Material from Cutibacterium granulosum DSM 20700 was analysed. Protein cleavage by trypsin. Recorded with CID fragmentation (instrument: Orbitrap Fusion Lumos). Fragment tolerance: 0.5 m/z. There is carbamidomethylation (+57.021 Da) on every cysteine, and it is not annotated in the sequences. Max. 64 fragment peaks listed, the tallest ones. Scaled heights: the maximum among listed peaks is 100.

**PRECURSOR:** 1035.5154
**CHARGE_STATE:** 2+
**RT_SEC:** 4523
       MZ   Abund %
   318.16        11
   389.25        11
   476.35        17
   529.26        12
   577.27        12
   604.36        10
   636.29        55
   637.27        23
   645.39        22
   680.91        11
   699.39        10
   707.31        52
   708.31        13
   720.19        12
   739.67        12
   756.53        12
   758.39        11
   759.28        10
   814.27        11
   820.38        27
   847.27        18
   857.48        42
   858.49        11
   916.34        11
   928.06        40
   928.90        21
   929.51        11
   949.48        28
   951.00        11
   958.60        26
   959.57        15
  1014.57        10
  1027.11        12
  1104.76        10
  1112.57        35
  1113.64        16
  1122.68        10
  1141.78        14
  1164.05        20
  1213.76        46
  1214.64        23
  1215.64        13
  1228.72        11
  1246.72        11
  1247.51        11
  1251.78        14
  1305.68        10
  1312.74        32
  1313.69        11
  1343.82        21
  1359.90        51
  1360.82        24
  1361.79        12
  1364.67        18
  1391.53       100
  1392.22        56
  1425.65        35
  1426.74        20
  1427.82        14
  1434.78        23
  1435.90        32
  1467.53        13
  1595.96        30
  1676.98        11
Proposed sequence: DVYPAVLVTYEIACSAGNK
Assignment confidence: 99%
Alternatives: none close
Modifications: only the fixed ones
Molecular formula: C92H144N22O30S
Error: +1.1 ppm
Matched intensity: 48%
Cleavages seen: 13 of 18
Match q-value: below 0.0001
Order not shown by the fragments: D1-Y3, A5-V6, G17-K19
Assignments: 318.16 is y3, 389.25 is y4, 476.35 is y5, 636.29 is y6, 637.27 is y6 13C, 645.39 is b6, 707.31 is y7, 708.31 is y7 13C, 758.39 is b7, 820.38 is y8, 847.27 is y16^2, 857.48 is b8, 858.49 is b8 13C, 949.48 is y9, 958.60 is b9, 959.57 is b9 13C, 1112.57 is y10, 1113.64 is y10 13C, 1213.76 is y11, 1214.64 is y11 13C, 1312.74 is y12, 1313.69 is y12 13C, 1425.65 is y13, 1426.74 is y13 13C, 1434.78 is b13, 1595.96 is y15